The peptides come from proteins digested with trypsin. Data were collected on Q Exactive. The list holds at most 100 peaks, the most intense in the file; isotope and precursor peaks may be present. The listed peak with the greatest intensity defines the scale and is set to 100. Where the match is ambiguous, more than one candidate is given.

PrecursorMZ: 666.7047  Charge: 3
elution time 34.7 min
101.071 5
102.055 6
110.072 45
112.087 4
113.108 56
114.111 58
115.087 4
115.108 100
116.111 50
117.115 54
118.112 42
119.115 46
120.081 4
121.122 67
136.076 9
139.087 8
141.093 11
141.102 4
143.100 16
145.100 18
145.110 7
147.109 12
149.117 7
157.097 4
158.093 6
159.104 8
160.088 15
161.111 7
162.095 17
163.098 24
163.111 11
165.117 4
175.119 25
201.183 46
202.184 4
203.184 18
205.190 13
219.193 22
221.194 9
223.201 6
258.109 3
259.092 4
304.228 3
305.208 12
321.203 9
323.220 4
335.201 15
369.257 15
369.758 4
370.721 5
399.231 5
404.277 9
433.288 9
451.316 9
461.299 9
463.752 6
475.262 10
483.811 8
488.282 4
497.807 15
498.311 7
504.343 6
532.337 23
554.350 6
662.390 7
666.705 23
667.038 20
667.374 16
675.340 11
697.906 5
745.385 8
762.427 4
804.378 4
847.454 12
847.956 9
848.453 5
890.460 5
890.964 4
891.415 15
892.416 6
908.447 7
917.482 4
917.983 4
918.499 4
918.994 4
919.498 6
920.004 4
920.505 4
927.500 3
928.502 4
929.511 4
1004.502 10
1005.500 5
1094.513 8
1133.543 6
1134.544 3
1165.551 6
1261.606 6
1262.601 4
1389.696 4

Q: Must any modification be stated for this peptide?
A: Yes, modified as follows: an iTRAQ 8-plex tag on the N-terminus and an iTRAQ 8-plex tag on K1.

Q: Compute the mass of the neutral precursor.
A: With 1.00728 as the proton mass, (m/z − 1.00728) × 3 = 1997.092 Da.

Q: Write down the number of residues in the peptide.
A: Number of residues: 12.

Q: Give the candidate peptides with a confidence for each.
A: [iTRAQ8plex]-K[iTRAQ8plex]QELSEAEQATR [confident]

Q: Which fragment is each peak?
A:
y1 +R 175.119
y4 +QAT 475.262
y6 +AE 675.340
y7 +E 804.378
y8 +S 891.415
y9 +L 1004.502
y10 +E 1133.543
y11 +Q 1261.606
b1^2 +[iTRAQ8plex]-K[iTRAQ8plex] 369.257
b2^2 +Q 433.288
b3^2 +E 497.807
b4^2 +L 554.350
b6^2 +SE 662.390
b7^2 +A 697.906
b8^2 +E 762.427
y1-17 158.093
precursor^3 666.705
imm. Q 101.071
imm. E 102.055
imm. R-17 112.087
reporter ion 113.108
reporter ion 114.111
reporter ion 115.108
reporter ion 116.111
reporter ion 117.115
reporter ion 118.112
reporter ion 119.115
reporter ion 121.122
b1^2 iso1 369.758
b3^2 iso1 498.311
precursor^3 iso1 667.038
precursor^3 iso2 667.374
y8 iso1 892.416
y9 iso1 1005.500
y10 iso1 1134.544
y11 iso1 1262.601

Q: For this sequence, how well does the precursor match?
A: The computed m/z is 666.7074; the error is therefore -4.0 ppm.

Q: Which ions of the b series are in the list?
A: b1, b2, b3, b4, b6, b7 and b8.

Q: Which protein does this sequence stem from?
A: Complement C3 (C3, P01024), residues 428 to 439.

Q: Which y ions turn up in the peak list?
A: y1, y4, y6, y7, y8, y9, y10 and y11.